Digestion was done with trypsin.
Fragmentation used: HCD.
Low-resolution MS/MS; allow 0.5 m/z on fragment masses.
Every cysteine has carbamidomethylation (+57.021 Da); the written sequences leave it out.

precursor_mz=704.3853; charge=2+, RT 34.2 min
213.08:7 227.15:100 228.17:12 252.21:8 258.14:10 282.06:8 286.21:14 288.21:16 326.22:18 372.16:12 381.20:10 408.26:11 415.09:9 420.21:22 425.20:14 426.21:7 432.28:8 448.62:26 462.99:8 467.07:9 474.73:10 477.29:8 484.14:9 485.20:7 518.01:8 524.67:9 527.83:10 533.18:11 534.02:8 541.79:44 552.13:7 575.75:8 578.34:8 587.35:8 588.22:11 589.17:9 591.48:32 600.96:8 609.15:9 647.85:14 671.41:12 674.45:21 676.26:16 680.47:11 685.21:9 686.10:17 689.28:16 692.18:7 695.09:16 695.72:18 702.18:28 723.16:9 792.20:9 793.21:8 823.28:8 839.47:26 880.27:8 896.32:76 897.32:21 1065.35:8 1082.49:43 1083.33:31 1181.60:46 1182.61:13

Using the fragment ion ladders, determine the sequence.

From precursor m/z 704.3853 and charge 2+, the neutral mass comes to 1406.756 Da.

Beginning at water plus a proton (19.018), read the y ions from the C-terminus:
y2 288.21: +269.19 = possibly L/I + R
y3 425.20: +136.99 = H
y4 588.22: +163.02 = Y
y6 839.47: +251.25 = possibly H + N
y7 896.32: +56.85 = G
y8 1082.49: +186.17 = W
y9 1181.60: +99.11 = V
Last y -> MH+ (whole peptide): 226.16 = possibly E + P, or L/I + L/I

b-ion ladder, read starting at the N-terminus, from a single proton (1.007):
b2 227.15: +226.14 = possibly E + P, or L/I + L/I
b3 326.22: +99.07 = V

Together the steps give {226.14}VWG{251.25}YH{269.19}, with each open stretch written as its mass.

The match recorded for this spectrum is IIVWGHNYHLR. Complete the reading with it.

226.14 = II (calculated 226.168)
251.25 = HN (calculated 251.102)
269.19 = LR (calculated 269.185)
The whole peptide comes to 1406.757 Da, against 1406.756 measured.

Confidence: very strong, 99%
Fragment matches:
288.21: y2 +LR
425.20: y3 +H
588.22: y4 +Y
839.47: y6 +HN
420.21: y6++
896.32: y7 +G
1082.49: y8 +W
541.79: y8++
1181.60: y9 +V
591.48: y9++
647.85: y10++ +I
227.15: b2 +II
326.22: b3 +V
897.32: y7 iso1
1083.33: y8 iso1
1182.61: y9 iso1